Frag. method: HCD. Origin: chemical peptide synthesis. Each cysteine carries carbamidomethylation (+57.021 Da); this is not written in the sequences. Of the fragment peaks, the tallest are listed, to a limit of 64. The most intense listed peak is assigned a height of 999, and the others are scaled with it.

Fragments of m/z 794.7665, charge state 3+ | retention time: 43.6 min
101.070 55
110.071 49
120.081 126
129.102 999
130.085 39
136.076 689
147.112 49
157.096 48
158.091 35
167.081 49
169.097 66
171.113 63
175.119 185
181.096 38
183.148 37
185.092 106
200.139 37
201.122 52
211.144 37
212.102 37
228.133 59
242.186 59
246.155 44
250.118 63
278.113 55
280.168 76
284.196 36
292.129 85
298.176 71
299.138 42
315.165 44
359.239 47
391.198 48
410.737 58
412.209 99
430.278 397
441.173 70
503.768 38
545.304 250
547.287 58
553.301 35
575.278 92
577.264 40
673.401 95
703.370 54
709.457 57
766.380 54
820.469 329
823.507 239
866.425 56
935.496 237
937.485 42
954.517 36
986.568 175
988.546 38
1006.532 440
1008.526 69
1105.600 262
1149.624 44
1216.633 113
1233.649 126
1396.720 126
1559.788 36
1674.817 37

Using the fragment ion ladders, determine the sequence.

Converting the precursor at m/z 794.7665 (3+) to neutral mass gives 2381.278 Da.

y ladder as read from the C-terminus, with water plus a proton (19.018) as the base:
y1 175.119: +156.101 = R
y2 246.155: +71.036 = A
y3 359.239: +113.084 = L/I
y4 430.278: +71.039 = A
y5 545.304: +115.026 = D
y6 673.401: +128.097 = K
y7 820.469: +147.068 = F
y8 935.496: +115.027 = D
y9 1006.532: +71.036 = A
y10 1105.600: +99.068 = V
y11 1233.649: +128.049 = Q
y12 1396.720: +163.071 = Y
y13 1559.788: +163.068 = Y
From the end of the y ladder to the whole peptide (MH+): 822.50 = an unresolved gap

b fragments, read from the N-terminus, starting with one proton (1.007):
b2 171.113: +170.106 = a gap that could be A + V, or G + L/I
b3 284.196: +113.083 = L/I
b ion 709.457: +425.261 = an unresolved gap
b ion 823.507: +114.050 = N
b ion 986.568: +163.061 = Y
b ion 1149.624: +163.056 = Y

Result: {170.106}L{425.261}NYYQVADFKDALAR, incomplete where a mass is shown. Read L as L or I.

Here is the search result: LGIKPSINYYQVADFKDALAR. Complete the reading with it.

170.106: LG, 170.106 by calculation
425.261: KPSI, 425.264 by calculation
Total: 2381.274 Da calculated, 2381.278 Da from the precursor.

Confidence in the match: secure, 99%
Identified fragments: Q immonium at 101.07, F immonium at 120.08, Y immonium at 136.08, internal PS-CO at 157.10, y(1)-NH3 at 158.09, internal PS-H2O at 167.08, b(2) at 171.11, y(1) at 175.12, internal PS at 185.09, internal IN-CO at 200.14, internal SI at 201.12, internal IN at 228.13, internal IK at 242.19, y(2) at 246.16, internal NY-CO at 250.12, internal NY at 278.11, internal PSI-H2O at 280.17, b(3) at 284.20, internal YQ at 292.13, internal PSI at 298.18, internal SIN at 315.17, y(3) at 359.24, internal INY at 391.20, y(7)²⁺ at 410.74, y(4) at 430.28, y(9)²⁺ at 503.77, y(5) at 545.30, y(10)²⁺ at 553.30, internal PSINY at 575.28, y(6) at 673.40, b(7) at 709.46, y(7) at 820.47, b(8) at 823.51, y(8) at 935.50, y(16)²⁺ at 937.49, b(9) at 986.57, y(9) at 1006.53, y(10) at 1105.60, b(10) at 1149.62, y(11)-NH3 at 1216.63, y(11) at 1233.65, y(12) at 1396.72, y(13) at 1559.79